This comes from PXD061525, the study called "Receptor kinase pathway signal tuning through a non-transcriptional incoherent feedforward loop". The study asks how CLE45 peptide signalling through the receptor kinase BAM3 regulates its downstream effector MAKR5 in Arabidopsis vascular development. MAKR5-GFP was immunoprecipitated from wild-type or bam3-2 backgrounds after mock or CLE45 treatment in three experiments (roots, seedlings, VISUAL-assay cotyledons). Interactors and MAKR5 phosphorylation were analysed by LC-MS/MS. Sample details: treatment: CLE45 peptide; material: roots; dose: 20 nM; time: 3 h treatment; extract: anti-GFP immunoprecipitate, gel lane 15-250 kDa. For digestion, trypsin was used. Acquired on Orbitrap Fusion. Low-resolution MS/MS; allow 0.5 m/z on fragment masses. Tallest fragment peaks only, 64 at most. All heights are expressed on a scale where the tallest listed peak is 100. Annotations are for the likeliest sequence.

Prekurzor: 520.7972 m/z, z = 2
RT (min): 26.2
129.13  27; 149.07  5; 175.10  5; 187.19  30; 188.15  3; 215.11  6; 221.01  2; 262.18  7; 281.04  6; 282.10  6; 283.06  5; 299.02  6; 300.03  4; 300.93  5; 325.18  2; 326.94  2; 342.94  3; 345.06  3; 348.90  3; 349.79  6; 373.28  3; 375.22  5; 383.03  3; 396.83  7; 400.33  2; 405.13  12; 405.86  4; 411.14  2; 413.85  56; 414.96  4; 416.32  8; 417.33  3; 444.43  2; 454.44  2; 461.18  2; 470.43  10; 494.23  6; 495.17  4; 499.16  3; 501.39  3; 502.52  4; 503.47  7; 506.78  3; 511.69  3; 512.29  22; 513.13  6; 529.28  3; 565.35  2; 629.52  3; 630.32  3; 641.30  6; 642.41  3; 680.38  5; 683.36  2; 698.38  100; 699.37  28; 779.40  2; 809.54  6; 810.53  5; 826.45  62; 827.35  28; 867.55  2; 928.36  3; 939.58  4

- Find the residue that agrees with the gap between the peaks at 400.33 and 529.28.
  The spacing of 128.95 matches glutamate (E), whose residue mass is 129.04.

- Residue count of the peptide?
  It has 9 residues.

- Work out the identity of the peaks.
  698.38 → y6
826.45 → y7
413.85 → y7++
187.19 → a2
699.37 → y6 isotope
827.35 → y7 isotope
405.13 → y7-H2O++ or y7-NH3++
470.43 → y8++
262.18 → y2
494.23 → y4-H2O
641.30 → y5
215.11 → b2
680.38 → y6-H2O
175.10 → y1
375.22 → y3
939.58 → y8
642.41 → y5 isotope
529.28 → b5
400.33 → b4
325.18 → b3-H2O
779.40 → b7

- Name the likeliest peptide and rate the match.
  {"TLKGEHLSR": "99%"}

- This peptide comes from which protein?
  At3g13230 (At3g13230, Q9LTU6), residues 135 to 143.